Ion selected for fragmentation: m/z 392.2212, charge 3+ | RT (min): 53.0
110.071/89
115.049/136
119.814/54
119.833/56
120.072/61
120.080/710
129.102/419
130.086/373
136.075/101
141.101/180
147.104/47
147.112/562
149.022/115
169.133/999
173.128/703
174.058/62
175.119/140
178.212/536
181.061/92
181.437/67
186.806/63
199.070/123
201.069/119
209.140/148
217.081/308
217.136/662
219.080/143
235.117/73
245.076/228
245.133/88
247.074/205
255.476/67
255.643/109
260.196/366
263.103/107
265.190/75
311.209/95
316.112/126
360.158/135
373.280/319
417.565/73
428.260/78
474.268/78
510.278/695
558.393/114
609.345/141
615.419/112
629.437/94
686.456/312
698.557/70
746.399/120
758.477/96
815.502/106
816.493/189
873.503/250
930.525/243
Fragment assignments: 147.112 y(1) +K | 260.196 y(2) +L | 373.280 y(3) +I | 615.419 y(4) +K[+114.0429] | 686.456 y(5) +A | 815.502 y(6) +E | 930.525 y(7) +D | 245.133 b(2) +LM | 360.158 b(3) +D | 129.102 y(1)-H2O | 130.086 y(1)-NH3 | 217.136 a(2) | 316.112 internal-DEA
Rank 1: LMDEAK[+114.0429]ILK [high, 99%]
Modifications: a diglycine remnant of ubiquitin on K6
Monoisotopic mass: 1173.6427 Da
Mass error: -0.8 ppm
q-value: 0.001
Protein: Lymphokine-activated killer T-cell-originated protein kinase (PBK, Q96KB5)
Taxon: Homo sapiens
Measured neutral mass: 1173.642 Da

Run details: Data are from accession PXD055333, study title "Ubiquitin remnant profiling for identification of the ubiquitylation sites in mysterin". This one is from Homo sapiens. Sample conditions: strain: HEK293T; material: cells; genotype: mysterin RING finger mutant (H4014N) overexpression; extract: K-ε-GG ubiquitin remnant peptide enrichment. Digestion of the proteins employed trypsin. These are HCD spectra acquired on Orbitrap Fusion Lumos.